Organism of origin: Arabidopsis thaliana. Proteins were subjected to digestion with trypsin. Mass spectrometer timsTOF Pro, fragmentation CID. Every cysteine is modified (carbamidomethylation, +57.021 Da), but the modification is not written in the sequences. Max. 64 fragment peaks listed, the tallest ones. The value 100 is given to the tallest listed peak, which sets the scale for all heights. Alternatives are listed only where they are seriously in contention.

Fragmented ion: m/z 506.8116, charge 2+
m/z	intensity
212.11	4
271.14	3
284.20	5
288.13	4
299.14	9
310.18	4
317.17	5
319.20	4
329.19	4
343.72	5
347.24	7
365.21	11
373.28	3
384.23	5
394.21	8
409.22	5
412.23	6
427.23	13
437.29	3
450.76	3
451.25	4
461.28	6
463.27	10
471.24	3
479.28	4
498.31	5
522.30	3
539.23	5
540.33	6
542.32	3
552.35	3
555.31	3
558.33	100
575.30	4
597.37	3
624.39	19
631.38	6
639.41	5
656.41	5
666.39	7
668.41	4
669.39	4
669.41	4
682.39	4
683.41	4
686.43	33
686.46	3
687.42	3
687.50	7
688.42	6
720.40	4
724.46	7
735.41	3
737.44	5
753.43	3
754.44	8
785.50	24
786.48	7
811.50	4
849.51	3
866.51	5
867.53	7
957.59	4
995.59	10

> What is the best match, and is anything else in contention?
GGLVKPGGSLK
Confidence: very strong, 99%
Runners-up: n/a

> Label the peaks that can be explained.
y3 = 347.24, y5 = 461.28, y6 = 558.33, y7 = 686.43, y7++ = 343.72, y8 = 785.50, b6 = 552.35, b8 = 666.39, b9 = 753.43, b10 = 866.51, y6-H2O = 540.33, y7-H2O = 668.41, y7-NH3 = 669.39, b5-H2O = 437.29, b9-H2O = 735.41, precursor-NH3++ = 498.31, internal PGGS = 299.14, internal PGGSL = 412.23

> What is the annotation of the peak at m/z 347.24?
m/z 347.24 is labelled y3, which refers to the last 3 residues (SLK), charge 1+.